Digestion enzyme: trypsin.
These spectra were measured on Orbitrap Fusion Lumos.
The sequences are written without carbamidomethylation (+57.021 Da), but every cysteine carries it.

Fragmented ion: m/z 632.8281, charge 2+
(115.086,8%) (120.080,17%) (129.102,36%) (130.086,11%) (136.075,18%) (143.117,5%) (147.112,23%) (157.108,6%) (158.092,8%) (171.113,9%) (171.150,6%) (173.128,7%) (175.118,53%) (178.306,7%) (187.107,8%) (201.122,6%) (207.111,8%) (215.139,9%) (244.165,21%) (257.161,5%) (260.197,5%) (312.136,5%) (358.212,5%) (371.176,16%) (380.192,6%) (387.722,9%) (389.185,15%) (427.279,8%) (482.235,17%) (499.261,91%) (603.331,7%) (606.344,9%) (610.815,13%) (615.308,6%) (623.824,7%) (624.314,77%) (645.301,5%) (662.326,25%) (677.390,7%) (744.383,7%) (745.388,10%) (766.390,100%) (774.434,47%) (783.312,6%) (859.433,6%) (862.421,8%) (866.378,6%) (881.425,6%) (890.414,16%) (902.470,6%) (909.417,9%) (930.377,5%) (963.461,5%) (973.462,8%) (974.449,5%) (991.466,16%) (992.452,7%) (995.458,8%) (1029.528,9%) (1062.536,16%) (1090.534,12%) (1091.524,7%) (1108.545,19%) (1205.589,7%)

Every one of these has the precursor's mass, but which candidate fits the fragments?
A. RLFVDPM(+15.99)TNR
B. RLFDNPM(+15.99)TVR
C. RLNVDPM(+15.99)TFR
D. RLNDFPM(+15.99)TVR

Final answer: D, RLNDFPM(+15.99)TVR.

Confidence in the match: very likely, 95%
Labelled peaks:
m/z 120.080: Imm-F
m/z 157.108: y1-H2O
m/z 158.092: y1-NH3
m/z 173.128: TV-CO internal
m/z 175.118: y1
m/z 201.122: TV internal
m/z 257.161: y2-NH3
m/z 482.235: b4-NH3
m/z 499.261: b4
m/z 623.824: prec-H2O^2+
m/z 624.314: prec-NH3^2+
m/z 766.390: y6
m/z 862.421: a7
m/z 881.425: y7
m/z 890.414: b7
m/z 973.462: b8-H2O
m/z 991.466: b8
m/z 995.458: y8
m/z 1062.536: a9
m/z 1090.534: b9
m/z 1091.524: y9-NH3
m/z 1108.545: y9